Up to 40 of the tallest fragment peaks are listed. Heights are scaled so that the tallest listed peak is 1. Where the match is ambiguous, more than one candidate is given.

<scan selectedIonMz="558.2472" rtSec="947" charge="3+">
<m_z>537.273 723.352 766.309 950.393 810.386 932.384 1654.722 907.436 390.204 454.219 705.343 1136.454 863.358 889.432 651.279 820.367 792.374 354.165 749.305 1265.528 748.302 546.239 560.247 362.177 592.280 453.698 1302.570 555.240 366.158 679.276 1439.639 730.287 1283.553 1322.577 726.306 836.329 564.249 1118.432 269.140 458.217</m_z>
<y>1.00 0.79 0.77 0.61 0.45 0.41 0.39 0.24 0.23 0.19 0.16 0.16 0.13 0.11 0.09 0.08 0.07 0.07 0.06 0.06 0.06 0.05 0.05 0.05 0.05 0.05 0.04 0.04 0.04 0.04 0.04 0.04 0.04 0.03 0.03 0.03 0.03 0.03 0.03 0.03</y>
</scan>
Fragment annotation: 390.20 y(3) +SQR, 537.27 y(4) +F, 269.14 y(4) 2+, 723.35 y(5) +W, 362.18 y(5) 2+, 810.39 y(6) +S, 907.44 y(7) +P, 454.22 y(7) 2+, 555.24 y(9) 2+ +SD, 564.25 b(5), 651.28 b(6) +S, 766.31 b(7) +D, 863.36 b(8) +P, 950.39 b(9) +S, 1136.45 b(10) +W, 1283.55 b(11) +F, 705.34 y(5)-H2O, 792.37 y(6)-H2O, 889.43 y(7)-H2O, 1302.57 y(11)-H2O, 1439.64 y(12)-H2O, 546.24 b(5)-H2O, 748.30 b(7)-H2O, 932.38 b(9)-H2O, 1265.53 b(11)-H2O
Proposed peptide: SQHPNSDPSWFSQR
How sure: very high, 99%
PTMs: none | Elemental formula: C72H101N23O24 | Precursor error: -11.5 ppm | Protein's organism: Periconia digitata | Measured neutral mass: 1671.720 Da

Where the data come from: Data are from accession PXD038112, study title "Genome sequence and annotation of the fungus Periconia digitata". Organism(s): Periconia digitata. Sample conditions: strain: Y3 (CNCM I-4278); material: mycelium. Proteins were cut into peptides with trypsin. Mass spectrometer: timsTOF Pro.